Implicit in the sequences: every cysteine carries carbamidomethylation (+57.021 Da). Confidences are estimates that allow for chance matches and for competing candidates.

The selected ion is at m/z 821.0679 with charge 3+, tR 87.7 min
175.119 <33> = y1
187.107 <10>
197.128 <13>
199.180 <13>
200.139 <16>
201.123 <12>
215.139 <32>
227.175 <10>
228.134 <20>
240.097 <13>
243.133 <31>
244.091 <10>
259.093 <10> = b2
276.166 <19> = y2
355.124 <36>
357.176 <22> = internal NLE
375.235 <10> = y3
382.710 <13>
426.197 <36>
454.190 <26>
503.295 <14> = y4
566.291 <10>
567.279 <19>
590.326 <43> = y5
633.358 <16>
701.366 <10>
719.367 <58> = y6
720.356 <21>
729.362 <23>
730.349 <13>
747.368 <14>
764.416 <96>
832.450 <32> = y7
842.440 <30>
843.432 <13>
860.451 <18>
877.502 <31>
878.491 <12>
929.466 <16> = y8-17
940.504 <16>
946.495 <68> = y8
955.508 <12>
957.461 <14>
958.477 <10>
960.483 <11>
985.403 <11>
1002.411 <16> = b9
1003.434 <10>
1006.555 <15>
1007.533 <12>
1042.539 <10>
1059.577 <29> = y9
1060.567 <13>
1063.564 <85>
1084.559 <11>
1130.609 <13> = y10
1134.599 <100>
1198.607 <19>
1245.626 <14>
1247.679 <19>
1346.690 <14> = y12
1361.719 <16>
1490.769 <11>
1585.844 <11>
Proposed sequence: EEWNSGVEALTDALNLESQVTR 99%
Chemical formula: C104H165N29O40 | Calculated mass: 2460.1769 Da | Backbone bonds with an ion: 13 of 21 | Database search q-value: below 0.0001 | Species: Nasonia vitripennis | Neutral mass: 2460.182 Da | Residues the ladder does not order: W3-A9, T11-D12
Likely also present: QQDVIYLLENIAGELPNQHLR/3 at m/z 821.77, with b6 747.37, y6 764.42, b7 860.45, y7 877.50, y9 1063.56, y10 1134.60, y11 1247.68, y12 1361.72, y13 1490.77

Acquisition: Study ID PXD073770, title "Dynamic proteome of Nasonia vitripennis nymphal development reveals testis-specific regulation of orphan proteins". Biological source: Nasonia vitripennis. Proteins were digested with trypsin. The instrument in this experiment was Q Exactive HF.